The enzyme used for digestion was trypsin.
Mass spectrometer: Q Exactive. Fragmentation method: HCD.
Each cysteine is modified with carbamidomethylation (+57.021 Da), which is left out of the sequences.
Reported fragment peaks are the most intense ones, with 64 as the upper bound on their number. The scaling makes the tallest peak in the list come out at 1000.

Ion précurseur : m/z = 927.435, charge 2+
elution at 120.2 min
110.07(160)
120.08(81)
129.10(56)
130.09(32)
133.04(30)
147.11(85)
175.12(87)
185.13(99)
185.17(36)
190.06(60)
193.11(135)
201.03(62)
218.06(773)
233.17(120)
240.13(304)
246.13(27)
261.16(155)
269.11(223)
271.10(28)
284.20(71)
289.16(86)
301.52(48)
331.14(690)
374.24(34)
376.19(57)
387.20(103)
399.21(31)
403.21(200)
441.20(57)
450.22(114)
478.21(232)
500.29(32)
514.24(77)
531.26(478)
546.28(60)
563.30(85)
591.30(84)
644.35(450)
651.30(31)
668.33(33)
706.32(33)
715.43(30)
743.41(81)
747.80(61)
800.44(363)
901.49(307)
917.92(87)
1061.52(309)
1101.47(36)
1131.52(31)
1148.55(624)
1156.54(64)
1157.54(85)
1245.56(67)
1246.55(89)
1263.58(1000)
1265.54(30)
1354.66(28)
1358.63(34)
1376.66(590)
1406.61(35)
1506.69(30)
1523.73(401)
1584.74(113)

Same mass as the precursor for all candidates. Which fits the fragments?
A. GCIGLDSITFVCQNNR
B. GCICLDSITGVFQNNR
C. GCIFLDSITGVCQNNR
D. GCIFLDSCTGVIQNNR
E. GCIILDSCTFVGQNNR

Option D.

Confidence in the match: secure, 99%
Marked peaks:
1263.58,y11+
218.06,b2+
331.14,b3+
1148.55,y10+
1376.66,y12+
531.26,y4+
644.35,y5+
1523.73,y13+
800.44,y7+
1061.52,y9+
901.49,y8+
478.21,b4+
403.21,y3+
261.16,internal-IF
233.17,internal-IF-CO
450.22,a4+
1246.55,y11-NH3+
175.12,y1+
289.16,y2+
563.30,a5+
591.30,b5+
120.08,F immonium
514.24,y4-NH3+
1245.56,y11-H2O+
190.06,a2+
376.19,internal-FLD
706.32,b6+
1131.52,y10-NH3+
1506.69,y13-NH3+
133.04,C(cam) immonium